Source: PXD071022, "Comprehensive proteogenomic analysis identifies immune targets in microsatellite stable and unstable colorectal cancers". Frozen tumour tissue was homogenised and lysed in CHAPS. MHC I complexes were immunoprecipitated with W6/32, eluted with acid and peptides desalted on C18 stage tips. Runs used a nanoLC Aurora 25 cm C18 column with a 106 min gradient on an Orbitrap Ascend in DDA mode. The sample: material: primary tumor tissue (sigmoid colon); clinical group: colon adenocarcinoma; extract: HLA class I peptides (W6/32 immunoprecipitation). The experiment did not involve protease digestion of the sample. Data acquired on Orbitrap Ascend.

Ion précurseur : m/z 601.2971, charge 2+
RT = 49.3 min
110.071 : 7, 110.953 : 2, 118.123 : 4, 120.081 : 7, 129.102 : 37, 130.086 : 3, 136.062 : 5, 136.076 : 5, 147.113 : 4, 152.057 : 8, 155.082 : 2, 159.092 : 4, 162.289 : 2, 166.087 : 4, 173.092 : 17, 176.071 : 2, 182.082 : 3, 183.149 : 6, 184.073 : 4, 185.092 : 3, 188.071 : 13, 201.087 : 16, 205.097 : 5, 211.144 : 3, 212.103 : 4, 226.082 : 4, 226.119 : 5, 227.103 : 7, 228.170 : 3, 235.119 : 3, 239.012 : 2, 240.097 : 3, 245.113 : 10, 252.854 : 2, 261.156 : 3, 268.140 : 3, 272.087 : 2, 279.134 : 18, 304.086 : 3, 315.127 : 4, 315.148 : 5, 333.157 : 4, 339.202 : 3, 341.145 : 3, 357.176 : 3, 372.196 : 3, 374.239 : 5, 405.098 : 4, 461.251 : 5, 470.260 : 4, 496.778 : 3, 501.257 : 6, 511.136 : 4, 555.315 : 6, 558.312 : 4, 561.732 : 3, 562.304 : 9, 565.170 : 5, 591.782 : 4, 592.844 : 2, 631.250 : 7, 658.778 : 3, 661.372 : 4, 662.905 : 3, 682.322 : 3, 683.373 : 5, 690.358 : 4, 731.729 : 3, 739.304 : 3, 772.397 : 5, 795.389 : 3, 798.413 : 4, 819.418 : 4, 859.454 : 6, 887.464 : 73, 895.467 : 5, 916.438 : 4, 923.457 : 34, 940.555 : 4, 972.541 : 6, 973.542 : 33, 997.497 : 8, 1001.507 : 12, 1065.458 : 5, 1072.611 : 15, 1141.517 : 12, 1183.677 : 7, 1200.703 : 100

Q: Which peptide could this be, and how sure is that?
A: AENPEVTKQW
Reliability: near certain
Other possibilities: none

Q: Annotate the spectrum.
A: 159.092 imm(W) | 173.092 a2 | 201.087 b2 | 205.097 y1 | 315.127 b3 | 315.148 y2-H2O | 333.157 y2 | 341.145 internal ENP | 461.251 y3 | 501.257 y8++ | 555.315 internal PEVTK | 562.304 y4 | 661.372 y5 | 683.373 internal PEVTKQ | 772.397 y6-H2O | 887.464 y7 | 997.497 b9 | 1001.507 y8

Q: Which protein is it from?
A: 1-phosphatidylinositol 4,5-bisphosphate phosphodiesterase beta-4 (PLCB4, Q15147), residues 116 to 125.

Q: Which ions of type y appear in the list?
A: y1, y2, y3, y4, y5, y7 and y8.

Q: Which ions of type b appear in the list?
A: b2, b3 and b9.

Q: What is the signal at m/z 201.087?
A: It is b2 at m/z 201.087: the first 2 residues (AE), charge 1+.